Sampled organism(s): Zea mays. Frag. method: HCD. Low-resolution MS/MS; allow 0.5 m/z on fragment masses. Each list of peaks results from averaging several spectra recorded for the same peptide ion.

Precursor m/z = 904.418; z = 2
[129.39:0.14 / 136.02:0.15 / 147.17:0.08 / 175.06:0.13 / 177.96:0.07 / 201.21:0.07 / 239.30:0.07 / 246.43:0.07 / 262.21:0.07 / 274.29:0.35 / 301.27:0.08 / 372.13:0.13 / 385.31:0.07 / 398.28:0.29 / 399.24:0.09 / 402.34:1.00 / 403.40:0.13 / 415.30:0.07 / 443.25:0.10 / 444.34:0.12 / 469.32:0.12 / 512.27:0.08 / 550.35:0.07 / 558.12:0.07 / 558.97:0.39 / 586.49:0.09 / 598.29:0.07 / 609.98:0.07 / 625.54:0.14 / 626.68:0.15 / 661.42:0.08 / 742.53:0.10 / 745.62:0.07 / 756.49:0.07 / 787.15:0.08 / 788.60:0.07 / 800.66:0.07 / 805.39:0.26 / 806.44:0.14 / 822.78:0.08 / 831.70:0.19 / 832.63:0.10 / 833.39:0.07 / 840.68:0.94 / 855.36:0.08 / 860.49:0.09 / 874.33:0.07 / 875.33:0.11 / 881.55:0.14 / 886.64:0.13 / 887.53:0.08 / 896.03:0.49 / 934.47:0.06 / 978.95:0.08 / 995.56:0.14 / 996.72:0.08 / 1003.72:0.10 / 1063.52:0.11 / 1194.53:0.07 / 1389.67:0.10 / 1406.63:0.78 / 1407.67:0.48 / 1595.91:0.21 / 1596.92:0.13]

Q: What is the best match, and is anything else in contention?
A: REEFQDEEMPDVRK
Match confidence: high, 99%

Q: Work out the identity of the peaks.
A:
mz,ion
147.17,y1
402.34,y3
745.62,y6
874.33,y7
1003.72,y8
415.30,b3
805.39,b6
934.47,b7
1063.52,b8
1194.53,b9
1406.63,b11
831.70,b13++
385.31,y3-NH3
398.28,b3-NH3
788.60,b6-NH3
1389.67,b11-NH3
129.39,a1 or y1-H2O
399.24,b3-NH3 M+1
403.40,y3 M+1
806.44,b6 M+1
1407.67,b11 M+1

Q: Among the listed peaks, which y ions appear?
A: y1, y3, y6, y7 and y8.

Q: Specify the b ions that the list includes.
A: b3, b6, b7, b8, b9, b11 and b13.

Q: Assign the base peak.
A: m/z 402.34 is identified as y3, representing the last 3 residues (VRK), charge 1+.

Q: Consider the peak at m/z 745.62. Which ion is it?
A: The peak at m/z 745.62 is assigned to y6, which represents the last 6 residues (MPDVRK), charge 1+.